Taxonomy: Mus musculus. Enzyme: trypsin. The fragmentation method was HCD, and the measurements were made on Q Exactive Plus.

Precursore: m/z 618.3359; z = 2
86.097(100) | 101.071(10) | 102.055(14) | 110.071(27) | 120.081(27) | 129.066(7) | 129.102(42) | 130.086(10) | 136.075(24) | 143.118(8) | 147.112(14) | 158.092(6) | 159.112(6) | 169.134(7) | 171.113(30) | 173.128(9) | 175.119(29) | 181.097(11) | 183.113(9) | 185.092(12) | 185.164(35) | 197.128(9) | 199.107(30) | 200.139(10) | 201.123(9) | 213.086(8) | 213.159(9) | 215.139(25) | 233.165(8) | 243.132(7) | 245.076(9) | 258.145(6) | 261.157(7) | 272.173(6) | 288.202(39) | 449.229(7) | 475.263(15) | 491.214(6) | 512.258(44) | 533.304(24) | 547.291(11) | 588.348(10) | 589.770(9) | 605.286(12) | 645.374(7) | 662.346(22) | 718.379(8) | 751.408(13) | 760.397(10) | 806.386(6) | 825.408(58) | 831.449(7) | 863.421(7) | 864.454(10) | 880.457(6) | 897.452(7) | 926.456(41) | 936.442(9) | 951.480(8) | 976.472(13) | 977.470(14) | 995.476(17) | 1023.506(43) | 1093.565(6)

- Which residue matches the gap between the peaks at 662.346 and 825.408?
  Observed difference: 163.062. Matching residue: tyrosine (Y). Residue mass: 163.063.

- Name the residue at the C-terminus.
  Arginine, symbol R.

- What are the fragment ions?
  immonium L/I = 86.097, immonium E = 102.055, immonium Y = 136.075, y1-NH3 = 158.092, int. VP-CO = 169.134, int. PT-CO = 171.113, int. SI-CO = 173.128, y1 = 175.119, int. PT-H2O = 181.097, int. SI-H2O = 183.113, a2 = 185.164, int. VP = 197.128, int. PT = 199.107, int. SI = 201.123, b2 = 213.159, y2 = 288.202, int. PTYE = 491.214, y9++ = 512.258, y5 = 533.304, y6 = 662.346, y7 = 825.408, y8 = 926.456, y9 = 1023.506

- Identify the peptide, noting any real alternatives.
  LVPTYESASIR
Conf.: 99%
Close rivals: none
Looks chimeric with: EIDEYITQAR [z=2] - b2 = 243.132, y4 = 475.263, y5 = 588.348, y6 = 751.408, y8 = 995.476